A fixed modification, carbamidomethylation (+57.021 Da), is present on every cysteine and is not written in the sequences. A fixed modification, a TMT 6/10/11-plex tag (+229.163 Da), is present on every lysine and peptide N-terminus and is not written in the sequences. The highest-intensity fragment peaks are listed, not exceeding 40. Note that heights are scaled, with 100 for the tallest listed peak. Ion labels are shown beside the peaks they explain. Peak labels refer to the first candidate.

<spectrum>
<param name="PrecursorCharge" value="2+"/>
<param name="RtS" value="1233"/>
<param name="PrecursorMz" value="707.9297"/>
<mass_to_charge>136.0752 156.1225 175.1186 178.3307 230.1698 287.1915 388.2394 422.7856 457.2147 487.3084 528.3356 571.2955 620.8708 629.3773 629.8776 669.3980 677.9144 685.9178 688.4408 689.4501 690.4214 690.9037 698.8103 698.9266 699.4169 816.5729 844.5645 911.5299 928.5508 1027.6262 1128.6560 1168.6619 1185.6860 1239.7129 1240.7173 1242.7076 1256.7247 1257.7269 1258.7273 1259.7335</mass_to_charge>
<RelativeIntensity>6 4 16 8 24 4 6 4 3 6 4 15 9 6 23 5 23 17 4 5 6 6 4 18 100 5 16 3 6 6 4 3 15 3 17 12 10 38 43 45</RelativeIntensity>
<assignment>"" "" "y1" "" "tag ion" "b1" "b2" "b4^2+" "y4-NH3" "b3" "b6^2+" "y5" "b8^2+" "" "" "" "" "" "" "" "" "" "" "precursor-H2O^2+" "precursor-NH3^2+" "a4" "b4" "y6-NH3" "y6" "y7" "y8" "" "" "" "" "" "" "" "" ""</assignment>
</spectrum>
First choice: GTVKPNANR - 99%
Chemical formula: C55[13C]8H109N17[15N]2O17
Error: -0.7 ppm
Cleavages seen: 6 of 8
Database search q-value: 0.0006
Protein: Galectin-3 (LGALS3, P17931)
Protein's organism: Homo sapiens
Precursor neutral mass: 1413.845 Da
Residues whose order the peaks leave open: P5-N6, A7-N8

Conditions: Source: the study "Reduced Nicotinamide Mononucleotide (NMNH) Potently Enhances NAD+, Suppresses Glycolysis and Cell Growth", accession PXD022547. The sample analysed here came from Homo sapiens. The study tests whether reduced nicotinamide mononucleotide (NMNH) raises NAD+ and NADH more strongly than NMN and how it affects glycolysis, the TCA cycle and cell growth. Proteomics of human cultured cells treated with NMNH or control used TMT sixplex labelling, so each run holds a mix of conditions, apparently split into HPLC fractions. The proteins underwent trypsin digestion. Instrument and fragmentation method: Orbitrap Fusion Lumos, HCD.